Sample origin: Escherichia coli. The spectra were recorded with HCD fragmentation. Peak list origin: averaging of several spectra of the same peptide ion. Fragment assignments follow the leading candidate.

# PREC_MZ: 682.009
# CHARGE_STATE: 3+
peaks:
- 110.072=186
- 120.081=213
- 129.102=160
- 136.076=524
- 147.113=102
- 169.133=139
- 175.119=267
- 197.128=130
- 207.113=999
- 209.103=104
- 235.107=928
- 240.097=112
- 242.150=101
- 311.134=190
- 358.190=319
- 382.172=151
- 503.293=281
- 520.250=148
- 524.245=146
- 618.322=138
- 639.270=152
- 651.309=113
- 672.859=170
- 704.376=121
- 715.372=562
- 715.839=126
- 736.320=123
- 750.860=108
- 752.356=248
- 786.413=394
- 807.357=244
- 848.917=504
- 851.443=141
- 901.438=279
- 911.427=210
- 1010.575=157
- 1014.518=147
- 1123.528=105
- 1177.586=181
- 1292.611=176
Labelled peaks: 175.12: y_1 | 503.29: y_4 | 618.32: y_5 | 715.37: y_6 | 358.19: y_6^2 | 786.41: y_7 | 901.44: y_8 | 1014.52: y_9 | 1177.59: y_10 | 1292.61: y_11 | 750.86: y_13^2 | 848.92: y_15^2 | 235.11: b_2 | 207.11: a_2 | 169.13: internal-PV-28 | 197.13: internal-PV | 209.10: internal-AH | 242.15: internal-QI | 520.25: internal-PVAHD | 110.07: immonium H | 136.08: immonium Y
Sequences that fit:
* AYIPVAHDYLDAPDQISR (0.99)
Modifications: none
Matched intensity: 69%
Cleavages seen: 12 of 17
Source protein: DNA polymerase I (polA, P00582)
Organism: Escherichia coli